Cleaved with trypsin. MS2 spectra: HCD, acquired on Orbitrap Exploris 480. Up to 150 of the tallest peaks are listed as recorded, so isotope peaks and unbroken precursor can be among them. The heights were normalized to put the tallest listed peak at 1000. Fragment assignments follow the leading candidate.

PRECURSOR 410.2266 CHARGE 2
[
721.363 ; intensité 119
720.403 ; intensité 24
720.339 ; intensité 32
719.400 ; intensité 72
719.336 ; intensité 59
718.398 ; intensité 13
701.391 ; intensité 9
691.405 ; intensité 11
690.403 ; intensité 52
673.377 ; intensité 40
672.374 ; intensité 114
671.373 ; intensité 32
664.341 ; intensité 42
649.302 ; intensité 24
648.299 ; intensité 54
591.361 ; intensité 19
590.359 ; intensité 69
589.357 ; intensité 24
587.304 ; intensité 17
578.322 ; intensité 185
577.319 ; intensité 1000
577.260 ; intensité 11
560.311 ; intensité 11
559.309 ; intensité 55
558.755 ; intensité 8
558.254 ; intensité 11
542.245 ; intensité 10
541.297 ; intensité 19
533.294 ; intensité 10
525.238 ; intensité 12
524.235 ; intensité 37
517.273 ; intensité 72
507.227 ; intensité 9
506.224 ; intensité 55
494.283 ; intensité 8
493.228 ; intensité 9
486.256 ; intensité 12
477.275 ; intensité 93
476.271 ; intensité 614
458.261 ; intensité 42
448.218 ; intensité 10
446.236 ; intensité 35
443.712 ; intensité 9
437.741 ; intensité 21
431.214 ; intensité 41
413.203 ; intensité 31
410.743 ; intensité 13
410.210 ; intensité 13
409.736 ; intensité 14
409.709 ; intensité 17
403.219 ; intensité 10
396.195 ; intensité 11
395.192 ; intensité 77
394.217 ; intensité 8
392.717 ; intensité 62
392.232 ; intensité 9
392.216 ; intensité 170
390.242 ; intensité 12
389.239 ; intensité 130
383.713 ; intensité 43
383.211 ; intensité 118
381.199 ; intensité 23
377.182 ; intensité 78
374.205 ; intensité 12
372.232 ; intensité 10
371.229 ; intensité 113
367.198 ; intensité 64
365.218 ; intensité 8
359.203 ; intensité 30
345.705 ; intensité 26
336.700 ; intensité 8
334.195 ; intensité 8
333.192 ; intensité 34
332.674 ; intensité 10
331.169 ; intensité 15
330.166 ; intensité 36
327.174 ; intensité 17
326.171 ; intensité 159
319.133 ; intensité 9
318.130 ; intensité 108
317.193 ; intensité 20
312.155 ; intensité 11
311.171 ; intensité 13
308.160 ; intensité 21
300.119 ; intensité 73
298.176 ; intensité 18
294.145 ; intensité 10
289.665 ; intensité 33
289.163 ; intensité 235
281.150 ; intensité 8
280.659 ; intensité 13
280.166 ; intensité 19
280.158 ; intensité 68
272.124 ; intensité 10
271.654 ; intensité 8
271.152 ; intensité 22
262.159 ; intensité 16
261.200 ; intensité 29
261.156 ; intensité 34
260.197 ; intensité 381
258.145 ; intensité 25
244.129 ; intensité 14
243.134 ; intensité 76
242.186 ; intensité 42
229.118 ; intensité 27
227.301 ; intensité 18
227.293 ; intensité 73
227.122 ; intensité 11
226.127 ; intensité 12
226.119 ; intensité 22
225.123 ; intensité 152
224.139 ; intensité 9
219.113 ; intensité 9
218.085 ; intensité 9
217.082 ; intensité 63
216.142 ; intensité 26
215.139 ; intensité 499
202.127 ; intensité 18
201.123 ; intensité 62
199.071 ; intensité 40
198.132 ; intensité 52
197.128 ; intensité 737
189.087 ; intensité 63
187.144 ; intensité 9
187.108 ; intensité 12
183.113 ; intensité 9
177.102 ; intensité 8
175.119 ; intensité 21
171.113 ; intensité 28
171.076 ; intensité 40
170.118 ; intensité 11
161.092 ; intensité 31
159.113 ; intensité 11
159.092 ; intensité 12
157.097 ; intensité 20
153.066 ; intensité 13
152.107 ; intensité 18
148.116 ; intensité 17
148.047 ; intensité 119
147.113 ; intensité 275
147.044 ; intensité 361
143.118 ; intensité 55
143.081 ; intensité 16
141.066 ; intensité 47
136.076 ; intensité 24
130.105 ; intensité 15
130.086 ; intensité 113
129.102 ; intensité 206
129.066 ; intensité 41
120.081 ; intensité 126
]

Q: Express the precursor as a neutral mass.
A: 818.439 Da, the result of (m/z minus 1.00728) times 2.

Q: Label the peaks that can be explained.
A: y1 147.113 | y2 260.197 | y3 389.239 | y4 476.271 | y5 577.319 | y5(2+) 289.163 | y6 690.403 | y6(2+) 345.705 | b2 243.134 | b4 431.214 | y1-H2O 129.102 | y1-NH3 130.086 | y2-H2O 242.186 | y3-H2O 371.229 | y4-H2O 458.261 | y5-H2O 559.309 | y5-H2O(2+) 280.158 | y6-H2O(2+) 336.700 | b2-H2O 225.123 | b3-H2O 326.171 | b4-H2O 413.203 | b5-H2O 542.245 | a2 215.139 | a4 403.219 | int(TS-CO) 161.092 | int(TS-H2O) 171.076 | int(TS) 189.087 | int(SE-H2O) 199.071 | int(SE) 217.082 | int(TSE-H2O) 300.119 | int(SEL-H2O) 312.155 | int(TSE) 318.130 | int(SEL) 330.166 | y1-H2O iso1 130.105 | y1 iso1 148.116 | a2 iso1 216.142 | int(SE) iso1 218.085 | b2-H2O iso1 226.127 | y2 iso1 261.200 | y5-H2O(2+) iso1 280.659 | y5(2+) iso1 289.665 | int(TSE) iso1 319.133 | b3-H2O iso1 327.174 | int(SEL) iso1 331.169 | y3-H2O iso1 372.232 | y3 iso1 390.242 | y4 iso1 477.275 | y5-H2O iso1 560.311 | y5 iso1 578.322 | y6 iso1 691.405

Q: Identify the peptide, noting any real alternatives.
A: {"ELTSELK": "very strong, 99%"}

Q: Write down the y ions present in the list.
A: y1, y2, y3, y4, y5 and y6.

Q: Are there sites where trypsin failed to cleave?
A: None were missed.

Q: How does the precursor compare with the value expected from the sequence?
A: Expected m/z 410.2266; deviation +0.1 ppm.